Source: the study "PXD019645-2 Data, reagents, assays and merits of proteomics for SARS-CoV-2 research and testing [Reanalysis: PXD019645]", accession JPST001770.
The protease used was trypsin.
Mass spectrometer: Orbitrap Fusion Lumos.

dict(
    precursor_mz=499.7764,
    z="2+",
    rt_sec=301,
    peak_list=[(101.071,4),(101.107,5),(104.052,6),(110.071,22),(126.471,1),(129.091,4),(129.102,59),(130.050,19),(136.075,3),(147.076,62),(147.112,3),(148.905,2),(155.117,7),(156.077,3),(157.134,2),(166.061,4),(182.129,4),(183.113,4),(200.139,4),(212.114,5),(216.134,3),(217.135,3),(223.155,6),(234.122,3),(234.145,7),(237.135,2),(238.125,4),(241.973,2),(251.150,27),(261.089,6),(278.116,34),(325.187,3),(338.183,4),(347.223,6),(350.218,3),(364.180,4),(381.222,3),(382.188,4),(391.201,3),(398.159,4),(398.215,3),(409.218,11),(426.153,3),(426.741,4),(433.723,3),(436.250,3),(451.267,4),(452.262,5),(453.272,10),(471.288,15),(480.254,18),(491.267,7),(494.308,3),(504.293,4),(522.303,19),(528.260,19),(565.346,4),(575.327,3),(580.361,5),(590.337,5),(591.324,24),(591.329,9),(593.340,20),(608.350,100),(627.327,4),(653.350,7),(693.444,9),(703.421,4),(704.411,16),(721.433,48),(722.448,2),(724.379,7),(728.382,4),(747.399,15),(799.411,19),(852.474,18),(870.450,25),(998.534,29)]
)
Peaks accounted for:
147.08	y1 +Q
278.12	y2 +M
391.20	y3 +L
528.26	y4 +H
627.33	y5 +V
799.41	y7 +AT
870.45	y8 +A
200.14	b2 +KA
471.29	b5 +ATV
608.35	b6 +H
721.43	b7 +L
852.47	b8 +M
426.74	b8++
130.05	y1-NH3
261.09	y2-NH3
182.13	b2-H2O
183.11	b2-NH3
590.34	b6-H2O
591.32	b6-NH3
703.42	b7-H2O
704.41	b7-NH3
101.11	a1
693.44	a7
491.27	prec-NH3++
223.16	int(HL-CO)
237.14	int(VH)
251.15	int(HL)
338.18	int(TVH)
350.22	int(VHL)
382.19	int(HLM)
409.22	int(ATVH)
451.27	int(TVHL)
101.07	Q immonium
104.05	M immonium
110.07	H immonium
Shortlist:
* KAATVHLMQ (99%)
Modified residues: none
Formula: C43H75N13O12S
Monoisotopic mass: 997.5379 Da
Mass error: +0.4 ppm
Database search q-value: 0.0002
Stretches of unproven order: A3-T4